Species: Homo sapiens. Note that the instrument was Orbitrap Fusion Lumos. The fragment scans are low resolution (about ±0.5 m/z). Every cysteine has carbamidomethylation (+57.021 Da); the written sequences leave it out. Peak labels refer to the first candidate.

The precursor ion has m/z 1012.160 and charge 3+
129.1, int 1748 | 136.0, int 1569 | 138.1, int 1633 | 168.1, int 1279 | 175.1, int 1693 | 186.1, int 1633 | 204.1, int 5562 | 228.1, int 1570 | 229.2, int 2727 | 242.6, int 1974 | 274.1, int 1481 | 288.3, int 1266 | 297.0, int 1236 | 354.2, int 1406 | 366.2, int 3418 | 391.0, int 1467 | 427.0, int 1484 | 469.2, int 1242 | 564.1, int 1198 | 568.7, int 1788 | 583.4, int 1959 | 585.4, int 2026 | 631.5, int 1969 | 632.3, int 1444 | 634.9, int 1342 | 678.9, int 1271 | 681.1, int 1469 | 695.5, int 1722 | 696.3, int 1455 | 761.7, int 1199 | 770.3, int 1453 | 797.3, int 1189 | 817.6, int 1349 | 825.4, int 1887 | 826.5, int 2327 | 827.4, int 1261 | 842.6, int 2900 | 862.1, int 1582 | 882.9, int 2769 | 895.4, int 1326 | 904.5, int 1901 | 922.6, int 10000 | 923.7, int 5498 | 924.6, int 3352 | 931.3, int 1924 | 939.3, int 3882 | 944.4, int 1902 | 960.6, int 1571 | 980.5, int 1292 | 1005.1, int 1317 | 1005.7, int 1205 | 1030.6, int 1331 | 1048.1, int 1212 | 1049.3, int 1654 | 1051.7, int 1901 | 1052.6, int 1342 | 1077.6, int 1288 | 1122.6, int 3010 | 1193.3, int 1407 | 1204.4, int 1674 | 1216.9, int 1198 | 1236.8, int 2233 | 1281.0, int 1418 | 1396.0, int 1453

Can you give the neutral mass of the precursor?
The value is 3033.458 Da, the product of (m/z − 1.00728) and 3.

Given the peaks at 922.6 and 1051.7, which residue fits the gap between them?
The match is glutamate (E): gap 129.1, residue mass 129.0.

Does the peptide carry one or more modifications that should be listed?
Yes. Present: phosphorylation on S3.

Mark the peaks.
175.1: y1 +R
288.3: y2 +L
631.5: y5 +TEL
825.4: y7 +GH
922.6: y8 +P
1051.7: y9 +E
761.7: y13^2+
882.9: y15^2+ +LE
939.3: y16^2+ +L
862.1: y22^3+
228.1: b2 +VQ
904.5: y8-H2O
354.2: b4-H3PO4
695.5: b7-H3PO4
842.6: b8-H3PO4
1204.4: b22-H3PO4^2+
1048.1: y18^2+ or b18-H2O^2+
923.7: y8 M+1
1052.6: y9 M+1

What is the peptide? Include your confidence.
{"VQS[Phospho]GLDLFSMLLEQNDLEPGHTELLR": 0.85, "VQSGLDLFS[Phospho]MLLEQNDLEPGHTELLR": 0.10}
The site of the modification is ambiguous.

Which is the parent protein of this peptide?
FAS-associated death domain protein (FADD, Q13158), residues 39 to 64.